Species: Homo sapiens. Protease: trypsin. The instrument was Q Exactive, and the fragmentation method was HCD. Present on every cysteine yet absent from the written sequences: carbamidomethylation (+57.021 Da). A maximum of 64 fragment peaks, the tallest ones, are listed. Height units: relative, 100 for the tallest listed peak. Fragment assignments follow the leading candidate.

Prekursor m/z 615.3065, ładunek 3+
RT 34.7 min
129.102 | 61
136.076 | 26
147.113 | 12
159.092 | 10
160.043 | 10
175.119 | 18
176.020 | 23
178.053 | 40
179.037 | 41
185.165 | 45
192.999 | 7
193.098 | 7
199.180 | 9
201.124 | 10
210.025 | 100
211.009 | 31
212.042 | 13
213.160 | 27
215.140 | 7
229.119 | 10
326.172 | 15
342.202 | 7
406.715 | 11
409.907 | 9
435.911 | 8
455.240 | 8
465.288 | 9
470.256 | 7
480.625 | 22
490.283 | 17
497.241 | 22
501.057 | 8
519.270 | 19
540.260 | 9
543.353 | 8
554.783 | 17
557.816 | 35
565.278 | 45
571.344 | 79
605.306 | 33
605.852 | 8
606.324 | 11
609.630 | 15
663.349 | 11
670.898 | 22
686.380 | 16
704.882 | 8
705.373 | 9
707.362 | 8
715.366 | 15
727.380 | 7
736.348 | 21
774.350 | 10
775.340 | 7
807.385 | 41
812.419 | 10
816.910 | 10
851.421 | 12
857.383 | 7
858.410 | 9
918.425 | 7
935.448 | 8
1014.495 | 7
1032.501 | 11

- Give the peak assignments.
  y1 175.119, y4 490.283, y5 605.306, y6 736.348, y7 807.385, y8 935.448, y9 1032.501, y10++ 565.278, y15++ 858.410, b6 715.366, b7 812.419, b7++ 406.715, b8++ 455.240, b9++ 519.270, b10++ 554.783, y8-NH3 918.425, precursor-NH3+++ 609.630

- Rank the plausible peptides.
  {"KEEKAEPPQAMN[Deamidated]ALMR": "secure"}

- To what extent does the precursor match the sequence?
  The error is +0.5 ppm relative to the theoretical m/z of 615.3062.

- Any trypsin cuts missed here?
  2, on the C-terminal side of K1 and K4.

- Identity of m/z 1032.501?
  It is y9 at m/z 1032.501: the last 9 residues (PQAMNALMR), charge 1+.

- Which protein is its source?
  Interleukin enhancer-binding factor 3 (ILF3, Q12906), residues 393 to 408.